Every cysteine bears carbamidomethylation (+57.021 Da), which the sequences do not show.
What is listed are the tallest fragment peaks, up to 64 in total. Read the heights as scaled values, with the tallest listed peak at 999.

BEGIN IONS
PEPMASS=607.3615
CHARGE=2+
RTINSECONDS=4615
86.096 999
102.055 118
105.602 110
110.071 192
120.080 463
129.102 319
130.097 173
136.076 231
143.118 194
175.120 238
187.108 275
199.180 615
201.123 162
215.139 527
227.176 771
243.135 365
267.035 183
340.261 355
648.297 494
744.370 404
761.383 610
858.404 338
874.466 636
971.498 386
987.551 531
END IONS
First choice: LILLLSDSSPR, very high
Chemical formula: C54H96N14O17
Precursor error: +0.5 ppm
Cleavages seen: 5 of 10
Organism: Toxoplasma gondii
Neutral mass: 1212.708 Da
Interpreted peaks: immonium L/I 86.096 | b2+ 227.176 | y8+ 874.466 | a2+ 199.180 | y7+ 761.383 | y9+ 987.551 | y6+ 648.297 | b3+ 340.261 | y1+ 175.120 | LS internal 201.123

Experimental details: Taxonomy: Toxoplasma gondii ME49. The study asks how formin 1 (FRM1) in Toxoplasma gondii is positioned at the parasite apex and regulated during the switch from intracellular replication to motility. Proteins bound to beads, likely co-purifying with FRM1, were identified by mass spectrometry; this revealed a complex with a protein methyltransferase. Recorded for this sample: strain: ME49; extract: in-gel tryptic digest. Proteolytic enzyme: trypsin. Note that the instrument was Orbitrap Eclipse.